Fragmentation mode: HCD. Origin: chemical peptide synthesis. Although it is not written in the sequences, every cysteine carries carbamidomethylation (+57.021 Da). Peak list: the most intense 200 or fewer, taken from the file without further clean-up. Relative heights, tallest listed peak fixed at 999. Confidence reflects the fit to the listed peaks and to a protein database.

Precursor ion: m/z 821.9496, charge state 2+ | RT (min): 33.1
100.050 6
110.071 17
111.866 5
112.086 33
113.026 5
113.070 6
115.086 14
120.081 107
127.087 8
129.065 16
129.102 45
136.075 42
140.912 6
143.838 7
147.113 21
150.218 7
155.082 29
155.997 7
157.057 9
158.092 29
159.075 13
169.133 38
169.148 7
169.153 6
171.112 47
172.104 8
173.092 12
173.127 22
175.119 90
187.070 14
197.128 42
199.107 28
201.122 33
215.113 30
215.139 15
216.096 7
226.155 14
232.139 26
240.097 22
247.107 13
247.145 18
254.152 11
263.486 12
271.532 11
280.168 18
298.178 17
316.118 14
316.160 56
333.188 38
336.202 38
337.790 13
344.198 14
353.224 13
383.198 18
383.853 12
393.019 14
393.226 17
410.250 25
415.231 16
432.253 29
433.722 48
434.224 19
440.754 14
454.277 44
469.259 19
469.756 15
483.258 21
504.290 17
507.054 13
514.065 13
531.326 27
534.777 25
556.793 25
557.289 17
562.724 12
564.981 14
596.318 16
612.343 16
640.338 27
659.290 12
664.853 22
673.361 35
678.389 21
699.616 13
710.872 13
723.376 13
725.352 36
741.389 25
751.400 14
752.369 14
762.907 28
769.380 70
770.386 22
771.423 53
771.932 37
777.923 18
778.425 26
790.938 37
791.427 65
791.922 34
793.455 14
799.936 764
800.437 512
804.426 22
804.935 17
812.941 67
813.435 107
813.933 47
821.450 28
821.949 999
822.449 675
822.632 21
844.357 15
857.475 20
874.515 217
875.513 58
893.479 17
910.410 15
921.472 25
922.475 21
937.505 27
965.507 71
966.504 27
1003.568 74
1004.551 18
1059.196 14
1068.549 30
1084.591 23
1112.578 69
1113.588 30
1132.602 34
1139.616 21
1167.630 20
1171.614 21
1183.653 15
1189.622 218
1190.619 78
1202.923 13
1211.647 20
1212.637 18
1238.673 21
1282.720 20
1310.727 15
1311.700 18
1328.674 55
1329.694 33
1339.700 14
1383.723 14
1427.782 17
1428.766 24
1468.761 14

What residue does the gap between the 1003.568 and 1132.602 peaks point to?
Between the peaks lies a gap of 129.034, matching glutamate (E), for which the residue mass is 129.043.

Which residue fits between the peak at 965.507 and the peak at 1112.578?
A difference of 147.071 is observed; it matches phenylalanine (F), residue mass 147.068.

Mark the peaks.
175.12,y1
232.14,y2
333.19,y3
432.25,y4
531.33,y5
678.39,y6
874.52,y8
1003.57,y9
1132.60,y10
1189.62,y11
673.36,y12++
771.42,y14++
199.11,b2
298.18,b3
454.28,b4
640.34,b6
769.38,b7
433.72,b8++
965.51,b9
483.26,b9++
1112.58,b10
556.79,b10++
1211.65,b11
1310.73,b12
1468.76,b14
158.09,y1-NH3
215.11,y2-NH3
316.16,y3-NH3
415.23,y4-NH3
857.48,y8-NH3
1171.61,y11-H2O
1328.67,y12-NH3
664.85,y12-NH3++
1427.78,y13-NH3
762.91,y14-NH3++
280.17,b3-H2O
752.37,b7-NH3
171.11,a2
612.34,a6
741.39,a7
937.51,a9
1183.65,a11
1282.72,a12
812.94,parent-H2O++
813.44,parent-NH3++
821.95,parent++
159.08,int. TG
169.13,int. PV-CO
173.13,int. VT-CO
187.07,int. GE
197.13,int. PV
201.12,int. VT
247.15,int. VF
344.20,int. PVF
410.25,int. PVRG
112.09,imm(R-NH3)
120.08,imm(F)
434.22,b8++ 13C
770.39,b7 13C
771.93,y14++ 13C
813.93,parent-NH3++ 13C
822.45,parent++ 13C
875.51,y8 13C
966.50,b9 13C
1113.59,b10 13C
1190.62,y11 13C

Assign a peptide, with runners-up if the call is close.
{"TPVRGEEPVFVVTGR": "99%"}